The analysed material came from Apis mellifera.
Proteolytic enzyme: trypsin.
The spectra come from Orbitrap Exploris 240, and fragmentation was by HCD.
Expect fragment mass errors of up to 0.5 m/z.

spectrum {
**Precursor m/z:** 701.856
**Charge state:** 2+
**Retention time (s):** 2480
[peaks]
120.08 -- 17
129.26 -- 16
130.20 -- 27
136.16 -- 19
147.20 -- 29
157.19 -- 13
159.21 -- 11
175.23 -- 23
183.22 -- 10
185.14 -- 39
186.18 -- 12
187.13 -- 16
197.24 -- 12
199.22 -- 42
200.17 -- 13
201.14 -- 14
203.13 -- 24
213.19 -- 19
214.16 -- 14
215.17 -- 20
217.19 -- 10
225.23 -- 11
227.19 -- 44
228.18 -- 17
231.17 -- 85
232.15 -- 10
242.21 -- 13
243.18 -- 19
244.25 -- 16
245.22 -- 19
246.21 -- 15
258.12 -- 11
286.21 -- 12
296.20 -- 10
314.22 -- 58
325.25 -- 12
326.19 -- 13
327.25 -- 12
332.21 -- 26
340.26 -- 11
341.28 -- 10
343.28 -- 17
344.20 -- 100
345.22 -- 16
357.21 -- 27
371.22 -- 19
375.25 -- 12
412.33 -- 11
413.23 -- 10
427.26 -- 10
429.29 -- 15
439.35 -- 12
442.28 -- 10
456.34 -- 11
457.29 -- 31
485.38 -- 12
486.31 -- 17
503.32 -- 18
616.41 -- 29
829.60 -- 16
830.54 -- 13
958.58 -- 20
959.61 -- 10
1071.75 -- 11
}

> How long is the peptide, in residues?
12 amino acid residues.

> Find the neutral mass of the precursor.
1401.697 Da, found by subtracting 1.00728 from the m/z and multiplying the difference by 2.

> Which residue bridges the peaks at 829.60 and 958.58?
The step is 128.98; glutamate (E) has residue mass 129.04 and matches it.

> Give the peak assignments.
{"y1 +K": 147.20, "y2 +V": 246.21, "y3 +E": 375.25, "y4 +Q": 503.32, "y5 +L": 616.41, "y7 +NV": 829.60, "y8 +E": 958.58, "y9 +L": 1071.75, "b2 +DS": 203.13, "b3 +E": 332.21, "y4-NH3": 486.31, "b2-H2O": 185.14, "b3-H2O": 314.22, "b4-H2O": 427.26, "y8 13C": 959.61}

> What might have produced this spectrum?
DSELENVLQEVK (0.99)

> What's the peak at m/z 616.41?
m/z 616.41 is assigned as y5, that is, the last 5 residues (LQEVK), charge 1+.

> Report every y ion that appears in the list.
y1, y2, y3, y4, y5, y7, y8 and y9.

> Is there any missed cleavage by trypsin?
Missed cleavages: none.

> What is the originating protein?
Ubiquitin carboxyl-terminal hydrolase 7 (LOC409332, A0A7M7MQF9), residues 525 to 536.